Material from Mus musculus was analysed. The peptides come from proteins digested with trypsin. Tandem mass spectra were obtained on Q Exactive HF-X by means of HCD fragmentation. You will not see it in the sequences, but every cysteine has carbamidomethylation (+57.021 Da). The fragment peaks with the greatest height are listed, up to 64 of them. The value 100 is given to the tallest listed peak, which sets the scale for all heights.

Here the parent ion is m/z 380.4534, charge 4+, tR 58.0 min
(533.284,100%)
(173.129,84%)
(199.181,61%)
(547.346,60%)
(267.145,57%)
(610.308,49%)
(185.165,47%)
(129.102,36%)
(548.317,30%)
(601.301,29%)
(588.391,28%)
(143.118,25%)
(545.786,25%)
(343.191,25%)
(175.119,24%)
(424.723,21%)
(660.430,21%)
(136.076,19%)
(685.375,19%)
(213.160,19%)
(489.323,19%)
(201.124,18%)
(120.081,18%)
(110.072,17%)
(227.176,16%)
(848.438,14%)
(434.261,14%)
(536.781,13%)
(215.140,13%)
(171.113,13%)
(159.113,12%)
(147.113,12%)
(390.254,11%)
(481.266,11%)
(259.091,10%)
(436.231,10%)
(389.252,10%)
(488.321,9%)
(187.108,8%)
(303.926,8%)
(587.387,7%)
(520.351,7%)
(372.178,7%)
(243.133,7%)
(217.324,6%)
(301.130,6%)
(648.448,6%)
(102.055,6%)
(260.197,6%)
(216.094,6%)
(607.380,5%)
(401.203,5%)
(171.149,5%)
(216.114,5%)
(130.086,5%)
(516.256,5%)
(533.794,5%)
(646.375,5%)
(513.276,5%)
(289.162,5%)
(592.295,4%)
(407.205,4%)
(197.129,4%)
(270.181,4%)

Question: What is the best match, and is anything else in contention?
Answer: VSLEEIYHGSTKR
Posterior probability: 99%
Competing matches: none found

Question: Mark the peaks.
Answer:
610.308,y10^2
548.317,y5
601.301,y10-18^2
545.786,y9^2
343.191,y6^2
175.119,y1
424.723,y7^2
136.076,imm(Y)
685.375,y6
110.072,imm(H)
848.438,y7
536.781,y9-18^2
159.113,a2
481.266,y8^2
187.108,b2
372.178,LEE internal
102.055,imm(E)
407.205,y10^3